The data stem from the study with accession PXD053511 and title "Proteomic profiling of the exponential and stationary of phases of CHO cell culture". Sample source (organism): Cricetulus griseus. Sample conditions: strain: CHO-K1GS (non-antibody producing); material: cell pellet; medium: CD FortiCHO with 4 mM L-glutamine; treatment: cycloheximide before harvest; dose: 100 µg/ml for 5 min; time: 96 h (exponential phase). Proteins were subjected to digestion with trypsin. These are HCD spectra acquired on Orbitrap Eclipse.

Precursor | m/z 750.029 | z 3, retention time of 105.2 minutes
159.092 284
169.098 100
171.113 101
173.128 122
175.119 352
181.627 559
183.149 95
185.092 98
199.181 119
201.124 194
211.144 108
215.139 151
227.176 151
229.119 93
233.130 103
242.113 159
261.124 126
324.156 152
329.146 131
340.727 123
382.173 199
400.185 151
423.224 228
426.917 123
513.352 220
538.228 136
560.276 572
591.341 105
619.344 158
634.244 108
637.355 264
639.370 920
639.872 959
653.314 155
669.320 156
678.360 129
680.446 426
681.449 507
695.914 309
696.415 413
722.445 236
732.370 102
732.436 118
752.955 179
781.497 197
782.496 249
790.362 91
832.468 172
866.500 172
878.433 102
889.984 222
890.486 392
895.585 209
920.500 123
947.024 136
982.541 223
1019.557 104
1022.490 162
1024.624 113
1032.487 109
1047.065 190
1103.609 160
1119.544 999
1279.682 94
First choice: [Acetyl]-AAGSASSLGGAAWPGSEAGDFLAR 90%
Calculated monoisotopic mass: 2247.0556 Da
Explained intensity: 27%
Precursor neutral mass: 2247.065 Da
Residues the ladder does not order: A1-A2, S6-A12, G15-S16, E17-A18, G19-A23
Fragment assignments: 1119.544 (y(11)), 560.276 (y(11)++), 175.119 (y(1)), 159.092 (imm(W)), 382.173 (b(5)-H2O), 1022.490 (y(10)), 242.113 (b(3)), 669.320 (b(8)-H2O), 653.314 (y(12)++), 400.185 (b(5)), 329.146 (b(4)), 678.360 (y(6)), 1032.487 (y(22)++), 878.433 (y(8)), 732.370 (y(7)-NH3), 185.092 (b(2))